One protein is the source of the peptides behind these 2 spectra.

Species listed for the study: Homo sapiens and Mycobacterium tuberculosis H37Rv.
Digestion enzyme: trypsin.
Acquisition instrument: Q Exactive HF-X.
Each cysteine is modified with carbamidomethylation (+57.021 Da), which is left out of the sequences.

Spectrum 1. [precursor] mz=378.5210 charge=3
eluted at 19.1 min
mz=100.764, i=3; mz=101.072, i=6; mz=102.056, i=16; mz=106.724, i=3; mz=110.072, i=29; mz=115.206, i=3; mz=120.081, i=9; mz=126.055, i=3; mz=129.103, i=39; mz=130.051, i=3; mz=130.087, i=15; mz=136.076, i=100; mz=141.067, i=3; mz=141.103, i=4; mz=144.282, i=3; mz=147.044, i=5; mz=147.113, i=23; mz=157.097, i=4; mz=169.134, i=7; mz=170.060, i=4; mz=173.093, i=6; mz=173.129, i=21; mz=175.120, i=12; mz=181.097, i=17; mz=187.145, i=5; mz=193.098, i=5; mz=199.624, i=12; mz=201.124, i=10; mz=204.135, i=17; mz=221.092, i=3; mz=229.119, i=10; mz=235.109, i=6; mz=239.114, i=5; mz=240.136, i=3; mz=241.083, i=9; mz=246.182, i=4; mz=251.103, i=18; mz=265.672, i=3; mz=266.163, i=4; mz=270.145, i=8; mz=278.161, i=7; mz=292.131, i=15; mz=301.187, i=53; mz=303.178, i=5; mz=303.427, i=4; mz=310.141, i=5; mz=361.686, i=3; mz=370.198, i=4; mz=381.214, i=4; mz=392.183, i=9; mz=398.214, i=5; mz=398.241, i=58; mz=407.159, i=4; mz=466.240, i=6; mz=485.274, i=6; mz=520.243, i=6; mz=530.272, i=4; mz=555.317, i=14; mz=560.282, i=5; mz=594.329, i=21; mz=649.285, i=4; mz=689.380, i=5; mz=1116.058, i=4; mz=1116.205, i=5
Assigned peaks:
mz,ion
147.113,y1
204.135,y2
301.187,y3
398.241,y4
199.624,y4++
485.274,y5
229.119,b2
392.183,b3
520.243,b4
649.285,b5
129.103,y1-H2O
130.087,y1-NH3
381.214,y4-NH3
201.124,a2
292.131,int(YQ)
407.159,int(DYQ)
101.072,imm(Q)
102.056,imm(E)
136.076,imm(Y)
Sequence: LDYQESPPGK 99%

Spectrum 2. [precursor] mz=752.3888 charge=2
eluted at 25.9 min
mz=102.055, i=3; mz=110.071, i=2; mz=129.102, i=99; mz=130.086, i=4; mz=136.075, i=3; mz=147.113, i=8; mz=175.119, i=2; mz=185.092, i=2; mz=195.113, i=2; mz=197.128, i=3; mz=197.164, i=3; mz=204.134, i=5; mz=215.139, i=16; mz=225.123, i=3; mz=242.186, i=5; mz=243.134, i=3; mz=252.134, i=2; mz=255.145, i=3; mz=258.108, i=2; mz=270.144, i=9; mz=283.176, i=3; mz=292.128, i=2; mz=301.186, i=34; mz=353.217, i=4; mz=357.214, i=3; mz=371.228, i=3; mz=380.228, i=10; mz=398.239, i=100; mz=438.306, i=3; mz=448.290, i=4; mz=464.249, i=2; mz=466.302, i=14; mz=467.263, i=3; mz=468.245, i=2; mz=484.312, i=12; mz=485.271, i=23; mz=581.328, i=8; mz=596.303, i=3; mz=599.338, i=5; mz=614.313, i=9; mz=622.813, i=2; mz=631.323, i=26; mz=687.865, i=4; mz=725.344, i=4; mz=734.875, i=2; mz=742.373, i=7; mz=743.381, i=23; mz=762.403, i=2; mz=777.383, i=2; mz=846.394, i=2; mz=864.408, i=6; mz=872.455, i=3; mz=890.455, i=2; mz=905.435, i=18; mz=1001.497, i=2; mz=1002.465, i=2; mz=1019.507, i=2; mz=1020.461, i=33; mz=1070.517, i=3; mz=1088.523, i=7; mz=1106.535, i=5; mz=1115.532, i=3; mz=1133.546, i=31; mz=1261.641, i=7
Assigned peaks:
mz,ion
147.113,y1
204.134,y2
301.186,y3
398.239,y4
485.271,y5
614.313,y6
742.373,y7
905.435,y8
1020.461,y9
1133.546,y10
1261.641,y11
631.323,y11++
687.865,y12++
243.134,b2
371.228,b3
484.312,b4
599.338,b5
762.403,b6
890.455,b7
1019.507,b8
1106.535,b9
129.102,y1-H2O
130.086,y1-NH3
283.176,y3-H2O
380.228,y4-H2O
467.263,y5-H2O
468.245,y5-NH3
596.303,y6-H2O
725.344,y7-NH3
1115.532,y10-H2O
622.813,y11-NH3++
225.123,b2-H2O
353.217,b3-H2O
466.302,b4-H2O
581.328,b5-H2O
872.455,b7-H2O
1001.497,b8-H2O
1088.523,b9-H2O
102.055,a1
215.139,a2
743.381,precursor-H2O++
185.092,int(SP)
195.113,int(PP)
242.186,int(LK)
252.134,int(PPG)
258.108,int(QE)
292.128,int(YQ)
357.214,int(KLD)
136.075,imm(Y)
Sequence: ELKLDYQESPPGK 99%

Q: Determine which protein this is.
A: Inter-alpha-trypsin inhibitor heavy chain H4 (ITIH4, Q3T052, Bos taurus).

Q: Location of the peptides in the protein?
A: ELKLDYQESPPGK (895-907), LDYQESPPGK (898-907).

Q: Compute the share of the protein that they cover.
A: Coverage by residue: 13 of 916 (1%).